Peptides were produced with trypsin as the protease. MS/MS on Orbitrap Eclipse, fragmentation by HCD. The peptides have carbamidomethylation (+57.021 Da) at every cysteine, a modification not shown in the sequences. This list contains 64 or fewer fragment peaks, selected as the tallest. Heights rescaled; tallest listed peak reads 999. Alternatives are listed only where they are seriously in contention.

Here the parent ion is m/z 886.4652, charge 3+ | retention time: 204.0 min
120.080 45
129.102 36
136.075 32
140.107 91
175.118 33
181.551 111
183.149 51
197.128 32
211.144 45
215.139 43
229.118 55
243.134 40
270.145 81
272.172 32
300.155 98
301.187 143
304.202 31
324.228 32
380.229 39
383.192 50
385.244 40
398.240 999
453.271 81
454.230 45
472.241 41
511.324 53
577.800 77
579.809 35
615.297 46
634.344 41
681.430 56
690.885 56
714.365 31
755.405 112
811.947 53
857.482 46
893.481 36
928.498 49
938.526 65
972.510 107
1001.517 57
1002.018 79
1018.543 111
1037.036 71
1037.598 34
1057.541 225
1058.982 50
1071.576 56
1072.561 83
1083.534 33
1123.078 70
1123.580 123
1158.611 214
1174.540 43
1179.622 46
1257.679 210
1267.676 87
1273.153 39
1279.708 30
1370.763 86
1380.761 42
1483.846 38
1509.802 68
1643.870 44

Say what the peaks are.
175.118: y1, 229.118: b2, 272.172: y2, 300.155: b3, 579.809: y10 2+, 857.482: y7, 893.481: y16 2+, 972.510: y8, 1001.517: y18 2+, 1002.018: y18 2+ M+1, 1037.036: y19 2+, 1071.576: y9, 1072.561: y20 2+, 1123.078: y21 2+, 1123.580: y21 2+ M+1, 1158.611: y10, 1174.540: b12, 1179.622: y22 2+, 1257.679: y11, 1370.763: y12, 1483.846: y13, 1643.870: y14

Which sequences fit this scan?
1. IN(deam)ALTAASEAACLIVSVDETIKNPR, probability 98%

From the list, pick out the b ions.
b2, b3 and b12.

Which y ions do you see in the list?
y1, y2, y7, y8, y9, y10, y11, y12, y13, y14, y16, y18, y19, y20, y21 and y22.